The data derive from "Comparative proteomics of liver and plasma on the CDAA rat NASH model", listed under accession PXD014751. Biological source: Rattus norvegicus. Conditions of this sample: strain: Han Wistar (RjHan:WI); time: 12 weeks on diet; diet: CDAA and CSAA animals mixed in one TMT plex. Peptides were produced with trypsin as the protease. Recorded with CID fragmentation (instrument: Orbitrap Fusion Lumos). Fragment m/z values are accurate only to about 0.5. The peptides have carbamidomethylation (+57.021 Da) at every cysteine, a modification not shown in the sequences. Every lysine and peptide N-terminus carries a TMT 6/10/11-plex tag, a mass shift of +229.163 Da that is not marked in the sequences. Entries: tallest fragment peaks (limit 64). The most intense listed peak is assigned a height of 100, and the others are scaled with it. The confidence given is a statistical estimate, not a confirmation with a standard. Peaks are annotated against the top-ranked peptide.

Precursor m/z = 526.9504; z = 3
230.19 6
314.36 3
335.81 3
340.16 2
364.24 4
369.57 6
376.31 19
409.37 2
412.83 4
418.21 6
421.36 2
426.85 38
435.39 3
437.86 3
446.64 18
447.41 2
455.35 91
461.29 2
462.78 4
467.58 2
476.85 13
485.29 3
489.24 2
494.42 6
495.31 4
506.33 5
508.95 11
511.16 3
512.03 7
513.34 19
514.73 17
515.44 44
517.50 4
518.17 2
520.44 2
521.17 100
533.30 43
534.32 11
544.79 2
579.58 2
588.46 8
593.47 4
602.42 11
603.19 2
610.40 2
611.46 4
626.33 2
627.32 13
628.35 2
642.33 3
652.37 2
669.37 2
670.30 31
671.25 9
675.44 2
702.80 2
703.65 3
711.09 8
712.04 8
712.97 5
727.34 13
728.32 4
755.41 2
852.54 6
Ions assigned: {"prec-H2O^3": 521.17, "y(6)^2": 455.35, "b(3)": 533.30, "y(5)^2": 426.85, "b(4)": 670.30, "y(1)": 376.31, "y(2)": 513.34, "b(7)^2": 476.85, "b(5)": 727.34, "y(3)": 627.32, "b(3) M+1": 534.32, "b(9)^2": 602.42, "b(4) M+1": 671.25, "b(2)": 418.21, "y(5)": 852.54, "b(6)^2": 412.83, "b(5)^2": 364.24, "b(5) M+1": 728.32, "y(3) M+1": 628.35, "y(4)": 755.41}
Candidate: STDHGPQNHK (near certain, 99%)
Modified residues: only the fixed ones
Chemical formula: C61[13C]8H109N19[15N]2O21
Monoisotopic mass: 1577.8316 Da
Precursor mass error: -1.4 ppm
Intensity explained: 66%
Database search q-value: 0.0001
Protein: 10-formyltetrahydrofolate dehydrogenase (Aldh1l2, A0A8I5ZRH3)
Position in protein: 764-773
Neutral mass: 1577.829 Da